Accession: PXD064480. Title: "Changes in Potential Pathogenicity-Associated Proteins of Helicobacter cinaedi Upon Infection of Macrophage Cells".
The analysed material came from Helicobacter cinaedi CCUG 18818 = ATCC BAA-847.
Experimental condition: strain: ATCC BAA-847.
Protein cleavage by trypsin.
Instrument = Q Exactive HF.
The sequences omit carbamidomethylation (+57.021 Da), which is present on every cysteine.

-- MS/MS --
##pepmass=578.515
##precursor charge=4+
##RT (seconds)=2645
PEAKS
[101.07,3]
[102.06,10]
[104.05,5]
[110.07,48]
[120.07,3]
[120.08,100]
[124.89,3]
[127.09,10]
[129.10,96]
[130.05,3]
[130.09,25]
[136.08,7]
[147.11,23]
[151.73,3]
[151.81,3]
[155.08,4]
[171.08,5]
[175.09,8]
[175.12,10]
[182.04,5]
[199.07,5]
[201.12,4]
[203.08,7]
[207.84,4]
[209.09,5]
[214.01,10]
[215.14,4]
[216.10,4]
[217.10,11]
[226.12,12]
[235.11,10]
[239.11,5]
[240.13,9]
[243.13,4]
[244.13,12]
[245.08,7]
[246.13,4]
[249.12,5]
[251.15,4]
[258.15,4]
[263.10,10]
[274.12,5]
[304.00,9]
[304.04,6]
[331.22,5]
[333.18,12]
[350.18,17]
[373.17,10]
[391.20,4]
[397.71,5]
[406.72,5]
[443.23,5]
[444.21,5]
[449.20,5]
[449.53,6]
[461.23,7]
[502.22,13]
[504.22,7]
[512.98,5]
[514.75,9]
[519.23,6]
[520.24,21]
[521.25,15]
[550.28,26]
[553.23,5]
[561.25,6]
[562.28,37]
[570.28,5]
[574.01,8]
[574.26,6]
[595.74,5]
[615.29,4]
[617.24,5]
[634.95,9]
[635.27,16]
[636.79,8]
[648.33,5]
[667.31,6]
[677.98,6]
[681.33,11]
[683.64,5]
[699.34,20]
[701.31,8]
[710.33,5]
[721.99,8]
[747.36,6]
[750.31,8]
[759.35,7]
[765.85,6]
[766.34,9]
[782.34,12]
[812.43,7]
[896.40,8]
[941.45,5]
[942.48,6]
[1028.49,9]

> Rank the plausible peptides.
FDKEFDKEDESEIHTQGEK, 99%

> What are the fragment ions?
y1 (147.11), y3 (333.18), y4 (461.23), y5 (562.28), y6 (699.34), y6++ (350.18), y7 (812.43), y7++ (406.72), y8 (941.45), y9 (1028.49), y9++ (514.75), y11++ (636.79), y12++ (701.31), y15++ (896.40), y17+++ (683.64), y18+++ (721.99), b2 (263.10), b3 (391.20), b4 (520.24), b5 (667.31), b6 (782.34), b12++ (750.31), y1-H2O (129.10), y1-NH3 (130.09), y2-H2O (258.15), y4-H2O (443.23), y4-NH3 (444.21), y6-H2O (681.33), y7-H2O++ (397.71), y10-H2O++ (570.28), b4-H2O (502.22), a2 (235.11), precursor-H2O++++ (574.01), precursor-NH3++++ (574.26), internal EI-CO (215.14), internal HT (239.11), internal EI (243.13), internal DK (244.13), internal ED (245.08), internal DKE (373.17), imm(Q) (101.07), imm(E) (102.06), imm(H) (110.07), imm(F) (120.08)

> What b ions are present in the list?
b2, b3, b4, b5, b6 and b12.